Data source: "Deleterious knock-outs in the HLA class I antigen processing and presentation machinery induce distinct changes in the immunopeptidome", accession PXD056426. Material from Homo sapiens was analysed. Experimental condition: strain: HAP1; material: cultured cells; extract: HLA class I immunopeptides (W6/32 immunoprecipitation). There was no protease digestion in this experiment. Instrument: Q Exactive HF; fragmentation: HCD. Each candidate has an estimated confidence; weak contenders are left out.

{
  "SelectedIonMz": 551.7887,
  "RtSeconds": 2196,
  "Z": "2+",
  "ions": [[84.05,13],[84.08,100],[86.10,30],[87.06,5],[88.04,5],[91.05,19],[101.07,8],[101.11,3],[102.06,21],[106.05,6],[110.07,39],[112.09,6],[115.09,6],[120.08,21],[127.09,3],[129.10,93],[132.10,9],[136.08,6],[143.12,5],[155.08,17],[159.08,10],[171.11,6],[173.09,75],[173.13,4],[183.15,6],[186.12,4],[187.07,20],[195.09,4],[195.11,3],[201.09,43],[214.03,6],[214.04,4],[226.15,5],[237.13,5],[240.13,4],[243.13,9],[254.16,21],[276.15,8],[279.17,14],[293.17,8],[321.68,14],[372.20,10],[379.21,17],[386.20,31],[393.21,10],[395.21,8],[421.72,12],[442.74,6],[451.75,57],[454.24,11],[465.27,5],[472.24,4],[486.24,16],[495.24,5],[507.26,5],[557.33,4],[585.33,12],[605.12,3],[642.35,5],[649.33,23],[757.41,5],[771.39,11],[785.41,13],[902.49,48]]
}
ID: AEPRPPHGEL (99%)
Modifications: none; Formula: C48H75N15O15; Error: +5.6 ppm; Matched intensity: 53%; Bond coverage: 6 of 9; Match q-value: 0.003; Protein: Thymidylate synthase (TYMS, P04818); Position in protein: 22-31; Taxon: Homo sapiens; Precursor neutral mass: 1101.563 Da; Order not shown by the fragments: A1-E2, P3-R4, P6-H7
Assignments: imm E-H2O at 84.05, imm L/I at 86.10, imm E at 102.06, imm H at 110.07, imm R-NH3 at 112.09, y1+ at 132.10, internal GE-CO at 159.08, a2+ at 173.09, internal GE at 187.07, internal HG at 195.09, internal PP at 195.11, b2+ at 201.09, y2-H2O+ at 243.13, internal PR at 254.16, b5++ at 276.15, b7++ at 393.21, b8++ at 421.72, y8-H2O++ at 442.74, y8++ at 451.75, b4+ at 454.24, b9++ at 486.24, y9-H2O++ at 507.26, internal PRPPH at 585.33, internal PRPPHG at 642.35, y6+ at 649.33, a7+ at 757.41, b7+ at 785.41, y8+ at 902.49